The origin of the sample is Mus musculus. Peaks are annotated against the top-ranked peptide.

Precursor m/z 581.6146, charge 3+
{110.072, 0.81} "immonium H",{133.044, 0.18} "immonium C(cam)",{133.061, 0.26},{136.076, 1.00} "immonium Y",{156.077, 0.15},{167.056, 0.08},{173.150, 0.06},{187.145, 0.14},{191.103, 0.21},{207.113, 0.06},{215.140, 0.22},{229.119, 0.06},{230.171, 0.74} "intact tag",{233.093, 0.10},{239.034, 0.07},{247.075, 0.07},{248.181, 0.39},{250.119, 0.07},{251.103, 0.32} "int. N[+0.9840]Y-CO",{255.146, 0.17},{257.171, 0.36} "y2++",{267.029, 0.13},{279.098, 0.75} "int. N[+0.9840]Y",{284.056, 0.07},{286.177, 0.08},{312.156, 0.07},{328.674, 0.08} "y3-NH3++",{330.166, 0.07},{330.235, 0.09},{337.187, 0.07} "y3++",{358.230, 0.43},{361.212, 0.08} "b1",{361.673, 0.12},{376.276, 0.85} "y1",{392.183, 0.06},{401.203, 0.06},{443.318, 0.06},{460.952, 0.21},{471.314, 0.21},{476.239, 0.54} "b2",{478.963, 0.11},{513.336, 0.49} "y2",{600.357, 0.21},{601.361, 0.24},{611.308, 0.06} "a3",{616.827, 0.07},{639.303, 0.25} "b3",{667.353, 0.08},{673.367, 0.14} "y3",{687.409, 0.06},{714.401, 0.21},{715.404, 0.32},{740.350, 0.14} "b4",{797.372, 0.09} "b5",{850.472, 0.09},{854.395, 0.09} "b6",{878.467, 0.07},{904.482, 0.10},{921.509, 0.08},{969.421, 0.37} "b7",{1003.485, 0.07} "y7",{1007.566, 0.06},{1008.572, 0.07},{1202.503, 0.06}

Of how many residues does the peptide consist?
The peptide has 11 residues.

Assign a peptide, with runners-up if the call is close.
- [+229.1629]-MN[+0.9840]YTGGDTC[+57.0215]HK[+229.1629] (confident, 99%)

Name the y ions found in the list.
y1, y2, y3 and y7.

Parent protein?
Cation-independent mannose-6-phosphate receptor (Igf2r, Q07113), residues 1304 to 1314.